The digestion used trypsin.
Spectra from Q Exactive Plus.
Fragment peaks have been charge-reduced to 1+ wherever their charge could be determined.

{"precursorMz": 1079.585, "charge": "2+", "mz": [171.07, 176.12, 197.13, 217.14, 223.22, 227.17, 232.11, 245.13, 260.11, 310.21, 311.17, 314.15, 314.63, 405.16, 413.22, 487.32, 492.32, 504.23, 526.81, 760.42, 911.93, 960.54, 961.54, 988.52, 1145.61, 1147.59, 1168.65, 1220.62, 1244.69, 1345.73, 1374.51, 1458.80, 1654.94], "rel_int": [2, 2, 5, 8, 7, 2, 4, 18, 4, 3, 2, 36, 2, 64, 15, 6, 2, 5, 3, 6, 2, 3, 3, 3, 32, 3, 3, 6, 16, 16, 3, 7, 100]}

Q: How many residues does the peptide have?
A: Number of residues: 21.

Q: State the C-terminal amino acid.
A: Lysine, written K.

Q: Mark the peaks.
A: 197.13 is int VP | 217.14 is a2 | 232.11 is int C[Carbamidomethyl]V-CO | 245.13 is b2 | 260.11 is int C[Carbamidomethyl]V | 310.21 is int PVL | 405.16 is b3 | 487.32 is y5 | 504.23 is b4 | 760.42 is y8 | 960.54 is y10 | 961.54 is y10 iso1 | 1145.61 is y12 | 1244.69 is y13 | 1345.73 is y14 | 1458.80 is y15 | 1654.94 is y17

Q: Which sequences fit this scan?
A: MIC[Carbamidomethyl]VPVLTVGQSLSADLGAVK
Match confidence: near certain, 99%
Other possibilities: none close

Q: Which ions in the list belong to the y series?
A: y5, y8, y10, y12, y13, y14, y15 and y17.

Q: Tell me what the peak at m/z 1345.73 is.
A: Peak m/z 1345.73 -> y14: the last 14 residues (TVGQSLSADLGAVK), charge 1+.